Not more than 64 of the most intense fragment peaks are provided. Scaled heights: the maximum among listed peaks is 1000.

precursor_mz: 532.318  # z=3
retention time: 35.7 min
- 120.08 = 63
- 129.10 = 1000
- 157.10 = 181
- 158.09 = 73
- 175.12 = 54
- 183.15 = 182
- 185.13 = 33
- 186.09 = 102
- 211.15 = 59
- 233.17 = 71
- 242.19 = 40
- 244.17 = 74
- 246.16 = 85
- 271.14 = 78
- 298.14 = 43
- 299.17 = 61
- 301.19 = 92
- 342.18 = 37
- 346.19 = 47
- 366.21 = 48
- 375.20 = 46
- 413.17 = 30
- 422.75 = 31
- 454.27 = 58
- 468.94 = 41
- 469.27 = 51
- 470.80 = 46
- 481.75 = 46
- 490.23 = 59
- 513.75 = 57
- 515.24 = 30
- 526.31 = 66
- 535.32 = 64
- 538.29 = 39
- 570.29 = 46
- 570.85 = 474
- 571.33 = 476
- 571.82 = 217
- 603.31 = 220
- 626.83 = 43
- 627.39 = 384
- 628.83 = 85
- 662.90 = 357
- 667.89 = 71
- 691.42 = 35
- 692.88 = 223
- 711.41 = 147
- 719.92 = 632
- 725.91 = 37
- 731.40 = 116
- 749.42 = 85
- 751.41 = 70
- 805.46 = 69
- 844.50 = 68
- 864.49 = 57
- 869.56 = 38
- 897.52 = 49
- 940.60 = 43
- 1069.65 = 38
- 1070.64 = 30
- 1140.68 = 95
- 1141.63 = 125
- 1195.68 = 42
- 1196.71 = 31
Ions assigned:
y2: 244.17
y3: 301.19
y8: 869.56
y9: 940.60
y9^2: 470.80
y10: 1069.65
y10^2: 535.32
y11: 1140.68
y11^2: 570.85
y12^2: 627.39
y13^2: 662.90
y14^2: 719.92
b2: 157.10
b3: 271.14
b4: 342.18
y14-NH3^2: 711.41
a2: 129.10
parent-H2O^3: 526.31
int NA-CO: 158.09
int AL: 185.13
int NA: 186.09
int NAL: 299.17
Sequences that fit:
1) GVNALAEAVRVTLGPK, 0.99
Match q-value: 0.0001
Source protein: Chaperonin GroEL (groEL, A0A1M6E6S5)
Observed mass: 1593.932 Da
Residues whose order the peaks leave open: G1-V2, V9-L13, P15-K16

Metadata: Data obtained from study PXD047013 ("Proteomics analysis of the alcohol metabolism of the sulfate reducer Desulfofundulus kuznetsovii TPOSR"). This one is from Desulfofundulus sp. TPOSR. Experimental condition: strain: TPOSR (DSM 110707); genome: GCF_011393055.1; material: cells; treatment: lactate (20 mM) as electron donor; time: mid-exponential phase. Peptides were produced with trypsin as the protease. Fragmentation by HCD; spectra measured on Orbitrap Exploris 480.